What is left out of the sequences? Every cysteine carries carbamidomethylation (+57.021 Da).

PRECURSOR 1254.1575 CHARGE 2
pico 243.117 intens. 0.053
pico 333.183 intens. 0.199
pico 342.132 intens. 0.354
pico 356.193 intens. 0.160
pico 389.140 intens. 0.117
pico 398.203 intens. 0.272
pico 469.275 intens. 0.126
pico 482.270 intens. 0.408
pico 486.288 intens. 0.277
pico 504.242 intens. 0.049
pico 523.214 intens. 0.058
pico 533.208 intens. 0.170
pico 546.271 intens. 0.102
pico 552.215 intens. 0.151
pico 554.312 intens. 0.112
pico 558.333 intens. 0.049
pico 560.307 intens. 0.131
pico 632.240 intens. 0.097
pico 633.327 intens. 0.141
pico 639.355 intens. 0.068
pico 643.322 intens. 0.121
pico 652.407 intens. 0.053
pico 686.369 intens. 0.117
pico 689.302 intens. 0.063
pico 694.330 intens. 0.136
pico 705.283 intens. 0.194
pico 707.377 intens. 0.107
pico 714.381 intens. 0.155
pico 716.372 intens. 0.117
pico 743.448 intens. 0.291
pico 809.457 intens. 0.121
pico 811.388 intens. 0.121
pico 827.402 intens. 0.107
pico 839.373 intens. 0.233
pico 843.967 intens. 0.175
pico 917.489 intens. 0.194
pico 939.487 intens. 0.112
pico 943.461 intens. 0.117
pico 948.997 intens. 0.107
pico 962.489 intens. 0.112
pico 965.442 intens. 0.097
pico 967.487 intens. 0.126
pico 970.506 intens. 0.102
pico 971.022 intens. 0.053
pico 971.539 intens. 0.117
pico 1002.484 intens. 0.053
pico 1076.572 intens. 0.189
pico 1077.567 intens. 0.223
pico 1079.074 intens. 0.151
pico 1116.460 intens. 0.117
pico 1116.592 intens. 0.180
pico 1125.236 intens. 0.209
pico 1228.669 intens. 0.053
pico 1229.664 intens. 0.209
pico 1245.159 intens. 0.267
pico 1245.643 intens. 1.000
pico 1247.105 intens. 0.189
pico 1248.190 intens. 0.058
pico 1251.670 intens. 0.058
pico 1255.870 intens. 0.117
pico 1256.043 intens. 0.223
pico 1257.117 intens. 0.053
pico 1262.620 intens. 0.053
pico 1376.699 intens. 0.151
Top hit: QNIPDELLNEILINATYAPTHK, toss-up, 60%
Ions assigned:
pico 243.117 intens. 0.053 <?>
pico 333.183 intens. 0.199 <?>
pico 342.132 intens. 0.354 <internal-PDE>
pico 356.193 intens. 0.160 <b3>
pico 389.140 intens. 0.117 <?>
pico 398.203 intens. 0.272 <?>
pico 469.275 intens. 0.126 <?>
pico 482.270 intens. 0.408 <y4>
pico 486.288 intens. 0.277 <?>
pico 504.242 intens. 0.049 <?>
pico 523.214 intens. 0.058 <?>
pico 533.208 intens. 0.170 <?>
pico 546.271 intens. 0.102 <?>
pico 552.215 intens. 0.151 <?>
pico 554.312 intens. 0.112 <?>
pico 558.333 intens. 0.049 <?>
pico 560.307 intens. 0.131 <?>
pico 632.240 intens. 0.097 <?>
pico 633.327 intens. 0.141 <?>
pico 639.355 intens. 0.068 <?>
pico 643.322 intens. 0.121 <?>
pico 652.407 intens. 0.053 <?>
pico 686.369 intens. 0.117 <?>
pico 689.302 intens. 0.063 <?>
pico 694.330 intens. 0.136 <?>
pico 705.283 intens. 0.194 <?>
pico 707.377 intens. 0.107 <?>
pico 714.381 intens. 0.155 <?>
pico 716.372 intens. 0.117 <y6>
pico 743.448 intens. 0.291 <?>
pico 809.457 intens. 0.121 <?>
pico 811.388 intens. 0.121 <?>
pico 827.402 intens. 0.107 <?>
pico 839.373 intens. 0.233 <?>
pico 843.967 intens. 0.175 <?>
pico 917.489 intens. 0.194 <?>
pico 939.487 intens. 0.112 <?>
pico 943.461 intens. 0.117 <?>
pico 948.997 intens. 0.107 <?>
pico 962.489 intens. 0.112 <?>
pico 965.442 intens. 0.097 <?>
pico 967.487 intens. 0.126 <?>
pico 970.506 intens. 0.102 <?>
pico 971.022 intens. 0.053 <?>
pico 971.539 intens. 0.117 <?>
pico 1002.484 intens. 0.053 <y9>
pico 1076.572 intens. 0.189 <y19 2+>
pico 1077.567 intens. 0.223 <?>
pico 1079.074 intens. 0.151 <?>
pico 1116.460 intens. 0.117 <?>
pico 1116.592 intens. 0.180 <?>
pico 1125.236 intens. 0.209 <?>
pico 1228.669 intens. 0.053 <y11>
pico 1229.664 intens. 0.209 <?>
pico 1245.159 intens. 0.267 <precursor-H2O 2+>
pico 1245.643 intens. 1.000 <precursor-NH3 2+>
pico 1247.105 intens. 0.189 <?>
pico 1248.190 intens. 0.058 <?>
pico 1251.670 intens. 0.058 <?>
pico 1255.870 intens. 0.117 <?>
pico 1256.043 intens. 0.223 <?>
pico 1257.117 intens. 0.053 <?>
pico 1262.620 intens. 0.053 <b11-NH3>
pico 1376.699 intens. 0.151 <?>

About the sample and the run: Material from Flavobacterium sp. F52 was analysed. Digestion protease: trypsin. Source instrument: Orbitrap Fusion.